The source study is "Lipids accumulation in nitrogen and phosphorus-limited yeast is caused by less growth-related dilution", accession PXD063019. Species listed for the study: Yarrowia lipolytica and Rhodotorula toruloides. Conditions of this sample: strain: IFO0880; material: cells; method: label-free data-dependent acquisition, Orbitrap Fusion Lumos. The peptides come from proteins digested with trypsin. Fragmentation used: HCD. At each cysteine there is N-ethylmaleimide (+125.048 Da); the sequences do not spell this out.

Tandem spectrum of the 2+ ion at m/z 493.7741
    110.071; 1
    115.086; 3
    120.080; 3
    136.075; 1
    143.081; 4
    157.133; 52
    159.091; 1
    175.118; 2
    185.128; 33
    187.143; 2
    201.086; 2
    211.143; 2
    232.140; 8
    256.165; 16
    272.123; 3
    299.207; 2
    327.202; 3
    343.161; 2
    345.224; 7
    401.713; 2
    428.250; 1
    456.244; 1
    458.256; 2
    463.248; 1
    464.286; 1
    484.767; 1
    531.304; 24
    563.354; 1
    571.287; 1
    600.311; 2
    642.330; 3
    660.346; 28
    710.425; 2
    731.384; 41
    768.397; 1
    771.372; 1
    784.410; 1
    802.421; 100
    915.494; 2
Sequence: ALAAEWLGR
Confidence in the match: 0.99
Modifications: none | Theoretical neutral mass: 985.5345 Da | Error: -0.9 ppm | Bond coverage: 8 of 8 | Observed mass: 985.534 Da
Fragment matches: 802.421 is y(7) | 157.133 is a(2) | 731.384 is y(6) | 185.128 is b(2) | 660.346 is y(5) | 531.304 is y(4) | 256.165 is b(3) | 232.140 is y(2) | 345.224 is y(3) | 143.081 is int(AA) | 327.202 is b(4) | 642.330 is b(6) | 115.086 is int(AA-28) | 272.123 is int(AAE) | 175.118 is y(1) | 401.713 is y(7)^2 | 458.256 is y(8)^2 | 299.207 is a(4) | 915.494 is y(8) | 201.086 is int(AE) | 456.244 is b(5) | 159.091 is immonium W | 428.250 is a(5) | 784.410 is y(7)-18 | 484.767 is p-18^2